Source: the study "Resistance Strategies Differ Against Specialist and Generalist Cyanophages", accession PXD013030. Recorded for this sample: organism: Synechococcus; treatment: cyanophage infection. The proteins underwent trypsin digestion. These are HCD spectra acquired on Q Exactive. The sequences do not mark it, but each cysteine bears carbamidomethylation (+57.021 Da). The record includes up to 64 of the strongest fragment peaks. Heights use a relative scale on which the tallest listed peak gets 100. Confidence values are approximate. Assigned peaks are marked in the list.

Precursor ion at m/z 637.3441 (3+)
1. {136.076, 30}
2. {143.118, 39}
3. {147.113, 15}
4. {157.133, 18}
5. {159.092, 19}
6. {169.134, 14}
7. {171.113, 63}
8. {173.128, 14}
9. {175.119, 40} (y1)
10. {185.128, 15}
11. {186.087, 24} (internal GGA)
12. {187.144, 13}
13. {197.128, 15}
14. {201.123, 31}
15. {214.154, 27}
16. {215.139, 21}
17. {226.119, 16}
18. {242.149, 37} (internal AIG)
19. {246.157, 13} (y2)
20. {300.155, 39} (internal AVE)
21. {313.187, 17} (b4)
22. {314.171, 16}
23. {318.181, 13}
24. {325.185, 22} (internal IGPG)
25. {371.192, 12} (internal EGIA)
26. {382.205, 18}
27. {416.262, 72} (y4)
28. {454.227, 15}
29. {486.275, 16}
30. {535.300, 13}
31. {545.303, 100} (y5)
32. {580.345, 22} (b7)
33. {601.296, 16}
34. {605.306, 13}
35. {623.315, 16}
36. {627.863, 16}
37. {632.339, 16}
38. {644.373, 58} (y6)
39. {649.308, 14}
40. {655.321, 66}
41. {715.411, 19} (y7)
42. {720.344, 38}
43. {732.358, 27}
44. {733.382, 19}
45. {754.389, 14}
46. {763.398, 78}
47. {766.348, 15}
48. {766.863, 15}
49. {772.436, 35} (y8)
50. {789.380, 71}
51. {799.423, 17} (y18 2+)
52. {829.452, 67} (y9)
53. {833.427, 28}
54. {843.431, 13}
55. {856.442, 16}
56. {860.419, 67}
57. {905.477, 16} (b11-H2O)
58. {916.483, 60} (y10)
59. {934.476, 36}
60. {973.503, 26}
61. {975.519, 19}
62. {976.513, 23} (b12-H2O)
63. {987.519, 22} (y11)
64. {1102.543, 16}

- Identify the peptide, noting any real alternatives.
  AAIGPGIGQGTASGGAVEGIAR
Conf.: high, 99%

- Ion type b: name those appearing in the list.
  b4 and b7.

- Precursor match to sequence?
  Error +4.6 ppm vs. calculated m/z 637.3412.

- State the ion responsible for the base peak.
  The ion y5 accounts for m/z 545.303: the last 5 residues (EGIAR), charge 1+.

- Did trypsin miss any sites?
  No missed cleavages.